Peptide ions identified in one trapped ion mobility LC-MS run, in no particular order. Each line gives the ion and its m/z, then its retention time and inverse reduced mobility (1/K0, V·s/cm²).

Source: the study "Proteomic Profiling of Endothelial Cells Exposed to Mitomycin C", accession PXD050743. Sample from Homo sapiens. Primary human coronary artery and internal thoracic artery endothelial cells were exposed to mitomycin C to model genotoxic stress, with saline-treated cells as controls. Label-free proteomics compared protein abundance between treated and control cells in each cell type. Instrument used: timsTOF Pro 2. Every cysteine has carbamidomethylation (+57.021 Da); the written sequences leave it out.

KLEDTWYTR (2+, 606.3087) RT 17.6 min; 1/K0 = 0.920
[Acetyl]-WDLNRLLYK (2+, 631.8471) RT 40.0 min; 1/K0 = 0.924
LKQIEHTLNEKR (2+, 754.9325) RT 7.8 min; 1/K0 = 1.018
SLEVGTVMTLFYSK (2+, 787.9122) RT 58.6 min; 1/K0 = 1.097
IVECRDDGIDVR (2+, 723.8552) RT 13.6 min; 1/K0 = 0.994
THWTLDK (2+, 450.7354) RT 12.2 min; 1/K0 = 0.784
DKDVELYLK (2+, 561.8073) RT 21.2 min; 1/K0 = 0.898
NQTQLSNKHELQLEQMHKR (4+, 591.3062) RT 10.9 min; 1/K0 = 0.847
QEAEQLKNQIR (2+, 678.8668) RT 10.2 min; 1/K0 = 0.962
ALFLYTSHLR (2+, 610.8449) RT 32.1 min; 1/K0 = 0.957
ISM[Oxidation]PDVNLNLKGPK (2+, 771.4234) RT 26.0 min; 1/K0 = 1.041
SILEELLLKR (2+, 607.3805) RT 50.9 min; 1/K0 = 0.937
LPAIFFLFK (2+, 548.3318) RT 62.7 min; 1/K0 = 0.870
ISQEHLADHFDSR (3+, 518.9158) RT 13.0 min; 1/K0 = 0.837
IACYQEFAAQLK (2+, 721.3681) RT 34.5 min; 1/K0 = 1.002
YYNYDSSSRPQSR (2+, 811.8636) RT 8.5 min; 1/K0 = 1.049
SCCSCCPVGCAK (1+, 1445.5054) RT 7.9 min; 1/K0 = 1.550
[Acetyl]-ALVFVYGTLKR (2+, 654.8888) RT 59.0 min; 1/K0 = 0.978
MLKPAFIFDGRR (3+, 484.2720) RT 32.1 min; 1/K0 = 0.817
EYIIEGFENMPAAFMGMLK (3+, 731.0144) RT 63.2 min; 1/K0 = 0.971
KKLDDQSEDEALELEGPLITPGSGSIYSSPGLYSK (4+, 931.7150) RT 49.8 min; 1/K0 = 1.078
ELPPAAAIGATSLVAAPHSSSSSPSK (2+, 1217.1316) RT 38.6 min; 1/K0 = 1.434
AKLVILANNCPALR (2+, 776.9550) RT 31.2 min; 1/K0 = 1.042
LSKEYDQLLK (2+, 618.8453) RT 20.2 min; 1/K0 = 0.933
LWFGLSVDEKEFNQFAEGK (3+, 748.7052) RT 56.0 min; 1/K0 = 0.957
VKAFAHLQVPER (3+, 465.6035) RT 19.3 min; 1/K0 = 0.835
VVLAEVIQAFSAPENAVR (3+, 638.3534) RT 60.7 min; 1/K0 = 0.929
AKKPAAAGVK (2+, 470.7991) RT 0.2 min; 1/K0 = 0.788
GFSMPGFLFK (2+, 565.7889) RT 56.4 min; 1/K0 = 0.854
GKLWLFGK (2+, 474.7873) RT 37.3 min; 1/K0 = 0.794
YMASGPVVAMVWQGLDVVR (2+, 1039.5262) RT 62.0 min; 1/K0 = 1.183
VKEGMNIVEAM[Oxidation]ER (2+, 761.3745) RT 15.8 min; 1/K0 = 1.004
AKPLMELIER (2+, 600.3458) RT 31.9 min; 1/K0 = 0.921
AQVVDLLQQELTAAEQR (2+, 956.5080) RT 55.5 min; 1/K0 = 1.147
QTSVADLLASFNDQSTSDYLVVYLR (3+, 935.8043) RT 62.3 min; 1/K0 = 1.102
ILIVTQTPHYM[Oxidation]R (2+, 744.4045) RT 23.7 min; 1/K0 = 1.040
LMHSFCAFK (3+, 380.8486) RT 22.0 min; 1/K0 = 0.721
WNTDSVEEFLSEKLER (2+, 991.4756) RT 52.8 min; 1/K0 = 1.175
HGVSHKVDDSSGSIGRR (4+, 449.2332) RT 6.0 min; 1/K0 = 0.800
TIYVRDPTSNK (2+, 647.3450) RT 11.7 min; 1/K0 = 0.957
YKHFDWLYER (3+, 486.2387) RT 27.0 min; 1/K0 = 0.769
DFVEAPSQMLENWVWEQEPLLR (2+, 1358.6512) RT 63.0 min; 1/K0 = 1.335